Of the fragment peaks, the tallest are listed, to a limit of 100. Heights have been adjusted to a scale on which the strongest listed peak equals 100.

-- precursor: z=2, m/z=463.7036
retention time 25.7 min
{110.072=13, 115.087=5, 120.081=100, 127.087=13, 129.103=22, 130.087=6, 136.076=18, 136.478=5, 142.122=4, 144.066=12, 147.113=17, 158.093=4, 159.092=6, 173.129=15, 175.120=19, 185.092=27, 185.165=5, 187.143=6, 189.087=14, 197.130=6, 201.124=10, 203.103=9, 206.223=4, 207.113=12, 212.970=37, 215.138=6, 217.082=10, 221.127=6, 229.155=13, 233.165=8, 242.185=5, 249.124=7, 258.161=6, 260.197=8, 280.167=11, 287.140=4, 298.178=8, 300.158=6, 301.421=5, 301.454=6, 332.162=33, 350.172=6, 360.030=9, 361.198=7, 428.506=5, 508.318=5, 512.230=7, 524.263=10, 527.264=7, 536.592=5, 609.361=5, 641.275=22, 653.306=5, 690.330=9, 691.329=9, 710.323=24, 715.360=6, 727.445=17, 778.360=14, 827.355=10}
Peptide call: DTGEYWR
Assignment confidence: 99%
Other contenders: nothing close
PTMs: none
Backbone bonds with an ion: 5 of 6
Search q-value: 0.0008
From protein: Angiotensin-converting enzyme (ace, E7FFA5)
Position in protein: 250-256
Assigned peaks: Y immonium 136.076, y1-NH3 158.093, W immonium 159.092, y1 175.120, a2 189.087, b2 217.082, y2 361.198, y3 524.263, y4 653.306, y5 710.323

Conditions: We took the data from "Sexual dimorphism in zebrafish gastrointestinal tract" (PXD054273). The sample was prepared from Danio rerio. Protease for the digest: trypsin. Tandem mass spectra were obtained on Q Exactive HF by means of HCD fragmentation.